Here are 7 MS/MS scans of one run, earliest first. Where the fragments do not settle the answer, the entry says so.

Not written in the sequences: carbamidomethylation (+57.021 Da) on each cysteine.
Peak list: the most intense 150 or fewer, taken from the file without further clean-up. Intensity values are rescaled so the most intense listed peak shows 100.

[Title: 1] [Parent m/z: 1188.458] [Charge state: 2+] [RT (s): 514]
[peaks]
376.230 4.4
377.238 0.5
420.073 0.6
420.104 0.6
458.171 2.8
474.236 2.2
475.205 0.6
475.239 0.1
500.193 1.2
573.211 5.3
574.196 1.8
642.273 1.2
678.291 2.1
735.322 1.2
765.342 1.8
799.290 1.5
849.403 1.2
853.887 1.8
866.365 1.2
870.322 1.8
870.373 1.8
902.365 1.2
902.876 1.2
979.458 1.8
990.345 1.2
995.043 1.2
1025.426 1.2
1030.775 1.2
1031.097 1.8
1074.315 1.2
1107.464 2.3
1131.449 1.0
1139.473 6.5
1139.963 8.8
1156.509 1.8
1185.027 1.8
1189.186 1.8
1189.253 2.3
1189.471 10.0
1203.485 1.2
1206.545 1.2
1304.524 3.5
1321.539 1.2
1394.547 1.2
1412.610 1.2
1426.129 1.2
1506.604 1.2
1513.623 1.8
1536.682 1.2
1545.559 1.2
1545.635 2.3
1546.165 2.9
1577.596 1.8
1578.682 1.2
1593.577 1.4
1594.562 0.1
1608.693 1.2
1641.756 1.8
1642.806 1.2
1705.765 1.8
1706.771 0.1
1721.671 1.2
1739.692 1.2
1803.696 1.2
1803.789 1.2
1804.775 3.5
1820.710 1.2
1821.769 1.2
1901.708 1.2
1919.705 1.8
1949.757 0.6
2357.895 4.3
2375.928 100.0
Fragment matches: 458.171 [b3]; 474.236 [y5]; 475.239 [y5 iso1]; 500.193 [int(PEASD)]; 573.211 [b4]; 678.291 [y7]; 765.342 [y8]; 799.290 [b6]; 866.365 [y9]; 870.322 [b7]; 902.365 [y18²⁺]; 979.458 [y10]; 1139.473 [p-H3PO4²⁺]; 1203.485 [y12]; 1206.545 [y13-H3PO4]; 1304.524 [y13]; 1506.604 [y15]; 1513.623 [b14-H3PO4]; 1577.596 [y16]; 1593.577 [b14-H2O]; 1608.693 [y17-H3PO4]; 1705.765 [y18-H3PO4]; 1706.771 [y18-H3PO4 iso1]; 1803.696 [y18]; 1901.708 [y19-NH3]
Suggested sequence: FYM(+15.99)DPEASDTGS(+79.97)LTSGM(+15.99)GGANR
Assignment confidence: probable
Could also be: FYM(+15.99)DPEASDT(+79.97)GSLTSGM(+15.99)GGANR (unlikely)
PTMs: oxidation on M3, phosphorylation on S12 and oxidation on M17 | Explained intensity: 20% | Bonds covered: 11 of 21 | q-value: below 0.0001 | Precursor neutral mass: 2374.901 Da | Residues the ladder does not order: F1-M3, P5-E6, S8-D9, G11-S12, G16-M17, G18-R22

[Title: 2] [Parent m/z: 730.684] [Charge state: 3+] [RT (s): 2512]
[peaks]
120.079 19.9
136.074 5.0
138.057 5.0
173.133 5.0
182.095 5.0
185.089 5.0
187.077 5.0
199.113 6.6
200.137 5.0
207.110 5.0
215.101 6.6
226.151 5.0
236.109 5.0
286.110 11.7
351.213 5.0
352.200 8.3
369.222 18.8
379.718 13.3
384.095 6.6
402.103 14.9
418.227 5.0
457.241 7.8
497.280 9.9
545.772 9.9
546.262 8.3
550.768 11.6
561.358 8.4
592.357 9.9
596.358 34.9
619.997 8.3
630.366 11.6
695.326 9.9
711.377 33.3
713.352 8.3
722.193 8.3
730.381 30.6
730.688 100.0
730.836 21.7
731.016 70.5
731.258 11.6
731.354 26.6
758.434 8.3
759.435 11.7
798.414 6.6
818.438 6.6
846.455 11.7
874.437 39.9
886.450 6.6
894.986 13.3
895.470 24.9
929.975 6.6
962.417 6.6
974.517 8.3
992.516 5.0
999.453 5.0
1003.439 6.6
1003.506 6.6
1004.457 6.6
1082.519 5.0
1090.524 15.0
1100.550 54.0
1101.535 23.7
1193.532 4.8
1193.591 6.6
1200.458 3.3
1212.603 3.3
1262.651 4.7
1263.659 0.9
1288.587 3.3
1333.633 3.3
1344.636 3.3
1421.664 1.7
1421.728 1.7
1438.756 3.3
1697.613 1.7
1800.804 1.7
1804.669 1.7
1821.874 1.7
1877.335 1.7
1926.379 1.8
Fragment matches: 120.079 [immonium F]; 136.074 [immonium Y]; 207.110 [a2]; 351.213 [y3-H2O]; 352.200 [y3-NH3]; 369.222 [y3]; 384.095 [b3-H2O]; 402.103 [b3]; 497.280 [y4]; 550.768 [y9²⁺]; 592.357 [int(PRPLQ)]; 596.358 [y5]; 711.377 [y6]; 730.688 [p³⁺]; 798.414 [b14-H3PO4²⁺]; 846.455 [y14²⁺]; 874.437 [y7]; 886.450 [y15-NH3²⁺]; 894.986 [y15²⁺]; 992.516 [b9-H3PO4]; 999.453 [b17-H2O²⁺]; 1003.506 [y8]; 1082.519 [y9-H2O]; 1090.524 [b9]; 1100.550 [y9]; 1421.728 [y12-NH3]; 1438.756 [y12]
Suggested sequence: FSS(+79.97)PPRPLQPEYDVQPPR
Assignment confidence: likely
Could also be: FS(+79.97)SPPRPLQPEYDVQPPR (unlikely)
Precursor neutral mass: 2189.030 Da

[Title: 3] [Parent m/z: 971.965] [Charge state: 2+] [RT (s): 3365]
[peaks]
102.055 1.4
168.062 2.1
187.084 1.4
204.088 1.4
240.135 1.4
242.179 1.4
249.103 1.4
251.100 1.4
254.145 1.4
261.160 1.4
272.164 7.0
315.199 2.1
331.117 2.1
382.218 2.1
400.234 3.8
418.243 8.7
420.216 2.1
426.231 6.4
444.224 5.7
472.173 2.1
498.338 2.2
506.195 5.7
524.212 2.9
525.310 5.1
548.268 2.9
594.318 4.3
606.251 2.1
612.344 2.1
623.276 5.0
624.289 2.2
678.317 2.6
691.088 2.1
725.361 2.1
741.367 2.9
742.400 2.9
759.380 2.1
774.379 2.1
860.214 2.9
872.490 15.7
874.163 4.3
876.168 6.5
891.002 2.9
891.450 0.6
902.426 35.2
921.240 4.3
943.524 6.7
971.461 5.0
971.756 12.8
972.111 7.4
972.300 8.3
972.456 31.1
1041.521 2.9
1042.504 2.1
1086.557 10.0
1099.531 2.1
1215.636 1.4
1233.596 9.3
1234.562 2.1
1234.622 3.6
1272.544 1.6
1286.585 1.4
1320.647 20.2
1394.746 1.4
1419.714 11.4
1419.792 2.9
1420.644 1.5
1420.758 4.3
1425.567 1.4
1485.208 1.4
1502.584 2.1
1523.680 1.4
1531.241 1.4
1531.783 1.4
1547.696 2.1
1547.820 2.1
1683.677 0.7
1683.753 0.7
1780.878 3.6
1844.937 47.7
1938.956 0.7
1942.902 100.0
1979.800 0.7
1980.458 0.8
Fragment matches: 102.055 [immonium E]; 420.216 [y4]; 426.231 [b4-H3PO4]; 506.195 [b4-H2O]; 524.212 [b4]; 525.310 [b5-H3PO4]; 548.268 [y5]; 606.251 [b5-NH3]; 612.344 [b6-H3PO4]; 623.276 [b5]; 774.379 [y14²⁺]; 872.490 [b8-H3PO4]; 902.426 [y8]; 943.524 [b9-H3PO4]; 1041.521 [b9]; 1086.557 [y10]; 1215.636 [y11-H2O]; 1233.596 [y11]; 1320.647 [y12]; 1419.714 [y13]; 1523.680 [b13]; 1942.902 [p]
Suggested sequence: T(+79.97)LTQVSFIAPQEQTGSR
Assignment confidence: likely
Could also be: TLT(+79.97)QVSFIAPQEQTGSR (unlikely)
Precursor neutral mass: 1941.915 Da

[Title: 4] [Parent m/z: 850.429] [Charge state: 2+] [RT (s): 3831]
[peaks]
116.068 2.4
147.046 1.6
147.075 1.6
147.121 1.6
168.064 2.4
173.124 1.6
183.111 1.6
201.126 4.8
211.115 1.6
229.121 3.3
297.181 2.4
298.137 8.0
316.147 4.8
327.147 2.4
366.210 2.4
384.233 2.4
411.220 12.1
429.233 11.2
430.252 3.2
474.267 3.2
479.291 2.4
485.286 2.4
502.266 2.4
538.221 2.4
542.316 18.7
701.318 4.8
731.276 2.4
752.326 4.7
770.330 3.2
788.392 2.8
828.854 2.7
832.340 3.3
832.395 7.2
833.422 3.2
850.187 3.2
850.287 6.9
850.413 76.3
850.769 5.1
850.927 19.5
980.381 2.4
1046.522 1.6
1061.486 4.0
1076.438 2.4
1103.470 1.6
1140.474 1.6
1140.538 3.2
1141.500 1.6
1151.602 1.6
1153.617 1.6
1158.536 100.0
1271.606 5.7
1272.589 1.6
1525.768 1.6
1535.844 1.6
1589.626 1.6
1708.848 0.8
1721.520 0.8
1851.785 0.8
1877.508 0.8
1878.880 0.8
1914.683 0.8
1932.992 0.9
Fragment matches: 201.126 [a2]; 229.121 [b2]; 298.137 [b3-H2O]; 316.147 [b3]; 411.220 [b4-H2O]; 429.233 [b4]; 474.267 [y4]; 542.316 [b5]; 1061.486 [y10]; 1140.538 [y11-H2O]; 1141.500 [y11-NH3]; 1158.536 [y11]; 1271.606 [y12]
Suggested sequence: DLSLLPGGDQTEIGER
Assignment confidence: probable
PTMs: none | Explained intensity: 47% | Bonds covered: 6 of 15 | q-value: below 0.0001 | Precursor neutral mass: 1698.843 Da | Residues the ladder does not order: D1-L2, G7-E12, I13-R16

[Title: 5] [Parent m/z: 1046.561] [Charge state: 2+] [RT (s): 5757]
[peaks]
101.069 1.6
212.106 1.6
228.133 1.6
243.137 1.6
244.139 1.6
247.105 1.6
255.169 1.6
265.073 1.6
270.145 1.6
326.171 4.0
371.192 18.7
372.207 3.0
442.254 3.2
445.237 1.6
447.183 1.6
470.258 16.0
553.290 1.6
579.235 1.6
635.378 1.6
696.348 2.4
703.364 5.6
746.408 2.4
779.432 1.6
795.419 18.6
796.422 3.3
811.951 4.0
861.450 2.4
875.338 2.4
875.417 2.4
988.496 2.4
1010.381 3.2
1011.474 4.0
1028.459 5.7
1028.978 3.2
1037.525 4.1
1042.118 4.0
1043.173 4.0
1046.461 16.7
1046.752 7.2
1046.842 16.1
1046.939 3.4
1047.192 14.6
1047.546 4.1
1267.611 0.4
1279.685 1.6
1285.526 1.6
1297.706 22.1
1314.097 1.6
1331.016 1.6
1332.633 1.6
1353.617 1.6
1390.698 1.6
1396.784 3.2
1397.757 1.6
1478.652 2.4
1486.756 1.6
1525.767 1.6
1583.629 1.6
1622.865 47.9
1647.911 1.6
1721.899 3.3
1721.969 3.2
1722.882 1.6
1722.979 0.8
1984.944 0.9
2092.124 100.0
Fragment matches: 228.133 [int(QV)]; 243.137 [b2]; 326.171 [int(VPE)]; 371.192 [b3]; 372.207 [y3-NH3]; 470.258 [b4]; 635.378 [int(PEVPLV)]; 696.348 [b6]; 703.364 [y7]; 795.419 [b7]; 796.422 [b7 iso1]; 811.951 [y16²⁺]; 875.417 [y9]; 988.496 [y10]; 1279.685 [y13-H2O]; 1297.706 [y13]; 1396.784 [y14]; 1622.865 [y16]; 1721.899 [y17]; 2092.124 [p]
Suggested sequence: IEQVPEVPLVLGDGAEGIEK
Assignment confidence: probable
PTMs: none | Explained intensity: 64% | Bonds covered: 8 of 19 | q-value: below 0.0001 | Precursor neutral mass: 2091.107 Da | Residues the ladder does not order: I1-E2, P5-E6, P8-V10, G12-D13, G14-K20

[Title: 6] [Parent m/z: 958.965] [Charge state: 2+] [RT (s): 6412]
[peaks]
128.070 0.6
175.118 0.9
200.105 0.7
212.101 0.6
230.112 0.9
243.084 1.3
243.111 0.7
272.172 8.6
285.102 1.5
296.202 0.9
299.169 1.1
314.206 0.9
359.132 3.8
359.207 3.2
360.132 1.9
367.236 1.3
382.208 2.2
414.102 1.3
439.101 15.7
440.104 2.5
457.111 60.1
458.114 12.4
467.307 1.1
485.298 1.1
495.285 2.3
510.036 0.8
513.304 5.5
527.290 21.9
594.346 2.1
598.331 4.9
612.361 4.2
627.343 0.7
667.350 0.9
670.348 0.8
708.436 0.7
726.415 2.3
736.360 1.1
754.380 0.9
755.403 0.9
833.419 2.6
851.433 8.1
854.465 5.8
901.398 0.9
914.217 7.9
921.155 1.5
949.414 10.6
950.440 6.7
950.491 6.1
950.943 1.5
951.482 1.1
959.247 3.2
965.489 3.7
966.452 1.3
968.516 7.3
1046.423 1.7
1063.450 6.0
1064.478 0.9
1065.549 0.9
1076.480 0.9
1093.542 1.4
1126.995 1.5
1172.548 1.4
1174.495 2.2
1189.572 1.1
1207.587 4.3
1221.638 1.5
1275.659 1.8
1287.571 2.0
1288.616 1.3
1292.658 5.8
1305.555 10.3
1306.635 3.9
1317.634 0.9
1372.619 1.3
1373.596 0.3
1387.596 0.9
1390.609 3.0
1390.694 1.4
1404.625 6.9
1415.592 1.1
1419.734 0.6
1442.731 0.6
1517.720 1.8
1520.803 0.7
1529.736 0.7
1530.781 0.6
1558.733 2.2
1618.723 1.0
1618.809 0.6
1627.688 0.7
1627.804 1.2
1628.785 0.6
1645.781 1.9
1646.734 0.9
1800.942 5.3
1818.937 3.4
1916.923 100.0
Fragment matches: 175.118 [y1]; 200.105 [int(AQ)]; 212.101 [int(NP)]; 230.112 [int(QT)]; 243.111 [int(NQ)]; 272.172 [y2]; 299.169 [b3]; 314.206 [int(TLV)]; 359.207 [y3]; 382.208 [b4-H2O]; 495.285 [b5-H2O]; 513.304 [b5]; 527.290 [y5]; 598.331 [y6]; 612.361 [b6]; 667.350 [y7-H3PO4]; 726.415 [b7]; 754.380 [y8-H3PO4]; 851.433 [y9-H3PO4]; 854.465 [b8]; 949.414 [y9]; 950.440 [p-NH3²⁺]; 950.491 [b9-H2O]; 950.943 [p-NH3²⁺ iso1]; 951.482 [b9-NH3]; 965.489 [y10-H3PO4]; 968.516 [b9]; 1046.423 [y10-NH3]; 1063.450 [y10]; 1065.549 [b10]; 1093.542 [y11-H3PO4]; 1174.495 [y11-NH3]; 1207.587 [y12-H3PO4]; 1221.638 [b12-H3PO4]; 1287.571 [y12-H2O]; 1292.658 [b13-H3PO4]; 1305.555 [y12]; 1306.635 [y13-H3PO4]; 1372.619 [b13-H2O]; 1373.596 [b13-NH3]; 1387.596 [y13-NH3]; 1390.609 [b13]; 1404.625 [y13]; 1419.734 [y14-H3PO4]; 1517.720 [y14]; 1520.803 [y15-H3PO4]; 1558.733 [b15]; 1645.781 [b16]; 1916.923 [p]
Suggested sequence: VAQTLVNQNPSS(+79.97)APASPR
Assignment confidence: possible
Could also be: VAQTLVNQNPS(+79.97)SAPASPR (possible)
Precursor neutral mass: 1915.915 Da

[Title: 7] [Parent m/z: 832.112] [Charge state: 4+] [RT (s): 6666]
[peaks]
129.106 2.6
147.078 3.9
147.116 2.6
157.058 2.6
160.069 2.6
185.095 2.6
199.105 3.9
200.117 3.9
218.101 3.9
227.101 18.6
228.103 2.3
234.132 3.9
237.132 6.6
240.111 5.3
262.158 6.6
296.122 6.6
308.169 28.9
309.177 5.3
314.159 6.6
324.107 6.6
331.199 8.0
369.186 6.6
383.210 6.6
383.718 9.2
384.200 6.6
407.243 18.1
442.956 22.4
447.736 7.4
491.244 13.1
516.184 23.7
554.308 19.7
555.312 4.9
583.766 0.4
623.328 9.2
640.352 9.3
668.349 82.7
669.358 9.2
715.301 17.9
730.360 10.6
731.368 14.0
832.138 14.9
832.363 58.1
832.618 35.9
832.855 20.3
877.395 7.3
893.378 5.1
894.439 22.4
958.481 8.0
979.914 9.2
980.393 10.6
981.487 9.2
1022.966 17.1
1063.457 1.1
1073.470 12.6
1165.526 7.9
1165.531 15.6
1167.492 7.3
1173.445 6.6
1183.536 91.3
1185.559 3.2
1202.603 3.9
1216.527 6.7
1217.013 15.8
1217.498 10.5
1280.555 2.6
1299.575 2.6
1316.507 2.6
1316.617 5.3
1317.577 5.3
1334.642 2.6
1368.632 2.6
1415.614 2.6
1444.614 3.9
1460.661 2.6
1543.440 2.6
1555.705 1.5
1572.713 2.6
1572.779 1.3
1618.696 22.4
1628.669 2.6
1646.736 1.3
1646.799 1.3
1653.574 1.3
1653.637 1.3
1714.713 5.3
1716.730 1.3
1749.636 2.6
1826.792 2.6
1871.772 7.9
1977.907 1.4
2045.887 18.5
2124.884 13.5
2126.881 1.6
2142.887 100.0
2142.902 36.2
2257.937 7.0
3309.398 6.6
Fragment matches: 147.116 [y1]; 227.101 [int(PE)]; 228.103 [int(PE) iso1]; 308.169 [b3]; 324.107 [int(RS(+79.97))]; 331.199 [y3]; 383.210 [b7²⁺]; 407.243 [b4]; 447.736 [b8²⁺]; 491.244 [b9²⁺]; 554.308 [b5]; 555.312 [b5 iso1]; 583.766 [b11-NH3²⁺]; 668.349 [b6]; 669.358 [b6 iso1]; 894.439 [b8]; 958.481 [y9-H3PO4]; 979.914 [y17²⁺]; 981.487 [b9]; 1022.966 [y19-H3PO4²⁺]; 1063.457 [y19-NH3²⁺]; 1165.526 [b11-H2O]; 1167.492 [y22-H3PO4²⁺]; 1183.536 [b11]; 1280.555 [y24-H3PO4²⁺]; 1316.617 [y12-H3PO4]; 1460.661 [y27-H3PO4²⁺]; 1572.713 [y14-H3PO4]; 1618.696 [y29-H2O²⁺]; 1871.772 [y16]; 2124.884 [y19-H2O]; 2142.887 [y19]; 2257.937 [y20]
Suggested sequence: AVHVFNPESSDPSSSNQQNEDEVSSRS(+79.97)PSK
Assignment confidence: possible
Could also be: AVHVFNPESSDPSSSNQQNEDEVSS(+79.97)RSPSK (unlikely); AVHVFNPESSDPSSSNQQNEDEVS(+79.97)SRSPSK (unlikely); AVHVFNPESSDPSSS(+79.97)NQQNEDEVSSRSPSK (unlikely)
Precursor neutral mass: 3324.419 Da

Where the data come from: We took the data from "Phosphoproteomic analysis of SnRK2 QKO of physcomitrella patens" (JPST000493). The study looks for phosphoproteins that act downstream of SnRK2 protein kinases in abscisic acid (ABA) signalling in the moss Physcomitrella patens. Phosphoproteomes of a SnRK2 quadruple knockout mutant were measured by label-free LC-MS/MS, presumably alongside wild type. Peptides were produced with trypsin as the protease. The instrument used was TripleTOF 5600.